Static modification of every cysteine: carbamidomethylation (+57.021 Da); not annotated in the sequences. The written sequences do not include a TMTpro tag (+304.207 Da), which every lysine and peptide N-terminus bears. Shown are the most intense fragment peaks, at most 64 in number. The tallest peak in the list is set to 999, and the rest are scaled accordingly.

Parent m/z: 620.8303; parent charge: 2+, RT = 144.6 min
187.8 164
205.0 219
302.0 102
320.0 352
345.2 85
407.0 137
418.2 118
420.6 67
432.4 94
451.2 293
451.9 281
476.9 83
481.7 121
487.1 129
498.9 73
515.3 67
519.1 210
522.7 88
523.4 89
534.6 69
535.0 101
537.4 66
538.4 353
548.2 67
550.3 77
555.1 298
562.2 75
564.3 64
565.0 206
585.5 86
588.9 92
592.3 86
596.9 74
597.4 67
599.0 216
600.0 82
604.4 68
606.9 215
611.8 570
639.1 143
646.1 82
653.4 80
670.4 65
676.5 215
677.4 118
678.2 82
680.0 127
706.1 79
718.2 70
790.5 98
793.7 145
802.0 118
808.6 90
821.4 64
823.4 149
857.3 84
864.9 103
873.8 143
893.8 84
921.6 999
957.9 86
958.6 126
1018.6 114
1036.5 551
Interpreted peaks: 205.0 y1 +W, 320.0 y2 +D, 676.5 y5 +DLQ, 823.4 y6 +F, 418.2 b1 +I, 921.6 b5, 1036.5 b6 +D, 302.0 y2-H2O, 1018.6 b6-H2O, 537.4 a2, 611.8 p-H2O(2+), 677.4 y5 iso1
Matches: {"IFDLQDW": 0.98}
Modifications: only the fixed ones
Molecular formula: C53[13C]7H86N10[15N]2O16
Theoretical neutral mass: 1239.6460 Da
Error: +0.0 ppm
Share of listed intensity explained: 37%
Backbone bonds with an ion: 4 of 6
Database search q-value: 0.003
Species: Mus musculus
Cleavage: one end was not made by the enzyme
Residues whose order the peaks leave open: D3-Q5

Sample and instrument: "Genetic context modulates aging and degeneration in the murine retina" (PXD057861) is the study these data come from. Species: Mus musculus. Recorded for this sample: material: retina; mixed conditions: nine mouse strains at 4, 12 and 18 months, both sexes, plus pooled carrier channel. Peptides were produced with trypsin as the protease. Instrument = Orbitrap Eclipse; fragmentation = CID. Fragments were measured at unit resolution, so match them within 0.5 m/z.